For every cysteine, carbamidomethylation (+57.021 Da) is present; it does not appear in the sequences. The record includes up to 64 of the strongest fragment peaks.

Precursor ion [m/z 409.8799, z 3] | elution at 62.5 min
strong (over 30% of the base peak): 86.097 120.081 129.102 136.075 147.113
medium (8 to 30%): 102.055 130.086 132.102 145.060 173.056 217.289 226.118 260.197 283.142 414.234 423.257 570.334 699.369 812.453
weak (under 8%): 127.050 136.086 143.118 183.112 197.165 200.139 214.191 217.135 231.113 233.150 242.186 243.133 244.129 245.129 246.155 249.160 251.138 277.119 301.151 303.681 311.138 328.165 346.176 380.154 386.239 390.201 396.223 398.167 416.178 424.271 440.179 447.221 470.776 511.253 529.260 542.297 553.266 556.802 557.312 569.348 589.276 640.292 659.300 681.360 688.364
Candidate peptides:
- N(deam)GDKIEFYLK 0.99
Calculated mass: 1226.6183 Da
Error: -0.4 ppm
Share of listed intensity explained: 79%
Cleavages seen: 8 of 9
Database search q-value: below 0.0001
Protein: DUF4430 domain-containing protein (IGS65_004505, A0AAX1K5N0)
Position in protein: 114-123
Taxon: Streptococcus mutans
Annotated peaks:
129.102: y1-H2O
86.097: L/I immonium
136.075: Y immonium
120.081: F immonium
147.113: y1
260.197: y2
130.086: y1-NH3
102.055: E immonium
423.257: y3
283.142: internal FY-CO
699.369: y5
812.453: y6
145.060: a2
414.234: internal GDKI
173.056: b2
311.138: internal FY
681.360: y5-H2O
529.260: b5
511.253: b5-H2O
242.186: y2-H2O
556.802: y9(2+)
243.133: internal IE
416.178: b4
244.129: internal DK
390.201: internal IEF
440.179: internal EFY
470.776: y7(2+)
398.167: b4-H2O
277.119: internal EF
301.151: internal GDK
553.266: internal IEFY
640.292: b6-H2O

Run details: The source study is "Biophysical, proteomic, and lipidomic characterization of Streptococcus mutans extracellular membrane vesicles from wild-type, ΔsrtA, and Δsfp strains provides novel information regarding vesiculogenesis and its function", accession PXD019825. Organism of origin: Streptococcus mutans serotype C. Protease: trypsin. Which instrument? Q Exactive HF.